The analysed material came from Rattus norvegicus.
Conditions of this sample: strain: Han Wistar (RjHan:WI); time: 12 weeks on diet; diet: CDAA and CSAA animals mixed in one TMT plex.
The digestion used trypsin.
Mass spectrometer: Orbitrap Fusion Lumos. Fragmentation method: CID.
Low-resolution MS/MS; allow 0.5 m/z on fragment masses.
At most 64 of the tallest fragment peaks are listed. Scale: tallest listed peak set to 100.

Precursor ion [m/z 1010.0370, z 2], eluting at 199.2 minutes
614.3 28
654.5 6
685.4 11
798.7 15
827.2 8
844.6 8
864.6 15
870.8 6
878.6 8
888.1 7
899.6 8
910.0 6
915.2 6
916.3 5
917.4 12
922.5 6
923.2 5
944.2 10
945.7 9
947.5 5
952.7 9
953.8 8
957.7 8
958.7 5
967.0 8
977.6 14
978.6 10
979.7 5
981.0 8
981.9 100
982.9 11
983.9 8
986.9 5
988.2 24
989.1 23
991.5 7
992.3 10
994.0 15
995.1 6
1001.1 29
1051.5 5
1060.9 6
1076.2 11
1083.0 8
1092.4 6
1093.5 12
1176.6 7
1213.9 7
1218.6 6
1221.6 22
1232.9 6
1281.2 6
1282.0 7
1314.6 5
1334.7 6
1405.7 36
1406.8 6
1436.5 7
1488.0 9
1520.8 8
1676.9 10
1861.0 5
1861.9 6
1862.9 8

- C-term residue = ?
  Residue: arginine (R).

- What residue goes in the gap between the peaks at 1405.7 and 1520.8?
  Taking the difference yields 115.1, in agreement with aspartate (D), residue mass 115.0.

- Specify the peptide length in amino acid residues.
  16 residues long.

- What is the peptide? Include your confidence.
  1) [+229.1629]-LGVDALGLNIYEQNDR [99%]

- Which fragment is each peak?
  1051.5: y8 | 1221.6: y10 | 1334.7: y11 | 1405.7: y12 | 1520.8: y13 | 1676.9: y15 | 614.3: b4 | 685.4: b5 | 1488.0: b12 | 1001.1: p-H2O++ | 1406.8: y12 isotope

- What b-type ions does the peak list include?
  b4, b5 and b12.

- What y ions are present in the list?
  y8, y10, y11, y12, y13 and y15.

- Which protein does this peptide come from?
  Moesin (Msn, O35763), residues 218 to 233.

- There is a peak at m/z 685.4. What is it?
  The signal at m/z 685.4 is annotated b5: the first 5 residues (LGVDA), charge 1+.